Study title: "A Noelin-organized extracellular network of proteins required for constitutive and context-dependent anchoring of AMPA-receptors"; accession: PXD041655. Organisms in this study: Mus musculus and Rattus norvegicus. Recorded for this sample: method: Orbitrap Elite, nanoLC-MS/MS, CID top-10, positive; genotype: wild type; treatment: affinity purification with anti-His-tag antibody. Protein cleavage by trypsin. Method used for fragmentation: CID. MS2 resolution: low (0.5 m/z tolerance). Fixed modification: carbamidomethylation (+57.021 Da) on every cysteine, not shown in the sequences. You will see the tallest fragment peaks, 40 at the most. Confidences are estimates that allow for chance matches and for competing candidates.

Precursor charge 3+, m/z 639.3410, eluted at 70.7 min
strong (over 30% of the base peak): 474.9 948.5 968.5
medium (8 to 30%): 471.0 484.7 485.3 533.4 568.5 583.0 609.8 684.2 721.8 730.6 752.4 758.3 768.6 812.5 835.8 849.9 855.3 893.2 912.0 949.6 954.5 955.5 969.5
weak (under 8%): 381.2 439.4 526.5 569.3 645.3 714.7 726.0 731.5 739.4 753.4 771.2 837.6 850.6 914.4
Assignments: y3 +YKA (381.2) | y6 +LEE (752.4) | y8 +PV (948.5) | y8^2+ (474.9) | y12^2+ (714.7) | y13^2+ +L (771.2) | y14^2+ +E (835.8) | y15^2+ +D (893.2) | b5 (645.3) | b7 +PL (855.3) | b8 +I (968.5) | b8^2+ (484.7) | b9^2+ +P (533.4) | b10^2+ +V (583.0) | b13^2+ +LEE (768.6) | b14^2+ +Y (849.9) | b15^3+ +K (609.8) | y6 13C (753.4) | y8 13C (949.6) | b8 13C (969.5)
ID: MDELRPLIPVLEEYKA - firm
Modified residues: none; Chemical formula: C87H142N20O26S; Calculated mass: 1915.0125 Da; Mass error: -5.9 ppm; Intensity explained: 68%; Residues whose order the peaks leave open: P6-L7, L11-E13